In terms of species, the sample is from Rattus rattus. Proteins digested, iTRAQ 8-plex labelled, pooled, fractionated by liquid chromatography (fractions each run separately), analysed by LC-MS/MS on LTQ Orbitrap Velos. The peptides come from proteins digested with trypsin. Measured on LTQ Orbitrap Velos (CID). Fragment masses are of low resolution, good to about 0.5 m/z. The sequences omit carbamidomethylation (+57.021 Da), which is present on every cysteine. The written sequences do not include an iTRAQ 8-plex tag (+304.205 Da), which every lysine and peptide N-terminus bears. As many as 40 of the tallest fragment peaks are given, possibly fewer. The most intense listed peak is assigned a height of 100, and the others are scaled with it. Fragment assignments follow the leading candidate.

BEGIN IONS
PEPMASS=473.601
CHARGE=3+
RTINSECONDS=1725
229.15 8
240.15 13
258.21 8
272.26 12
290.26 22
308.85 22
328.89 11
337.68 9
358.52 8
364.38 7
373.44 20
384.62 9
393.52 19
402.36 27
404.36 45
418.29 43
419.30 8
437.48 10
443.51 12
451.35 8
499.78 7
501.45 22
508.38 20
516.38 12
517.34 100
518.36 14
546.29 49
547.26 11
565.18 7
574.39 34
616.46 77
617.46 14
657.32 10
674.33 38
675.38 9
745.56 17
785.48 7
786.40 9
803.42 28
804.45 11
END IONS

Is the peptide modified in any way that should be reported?
No, none to report.

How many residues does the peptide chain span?
The peptide has 9 residues.

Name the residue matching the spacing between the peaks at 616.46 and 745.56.
The step is 129.10; glutamate (E) has residue mass 129.04 and matches it.

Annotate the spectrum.
290.26 (y2 +DR), 418.29 (y3 +Q), 546.29 (y4 +Q), 674.33 (y5 +Q), 337.68 (y5^2), 803.42 (y6 +E), 402.36 (y6^2), 508.38 (y8^2 +LV), 404.36 (b1 +V), 517.34 (b2 +L), 616.46 (b3 +V), 745.56 (b4 +E), 373.44 (b4^2), 437.48 (b5^2 +Q), 501.45 (b6^2 +Q), 657.32 (y5-NH3), 328.89 (y5-H2O^2), 785.48 (y6-H2O), 786.40 (y6-NH3), 364.38 (b4-H2O^2), 419.30 (y3 M+1), 518.36 (b2 M+1), 547.26 (y4 M+1), 617.46 (b3 M+1), 675.38 (y5 M+1), 804.45 (y6 M+1)

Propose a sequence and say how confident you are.
VLVEQQQDR
Reliability: 99%
Alternative assignments: none found

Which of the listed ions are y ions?
y2, y3, y4, y5, y6 and y8.

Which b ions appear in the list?
b1, b2, b3, b4, b5 and b6.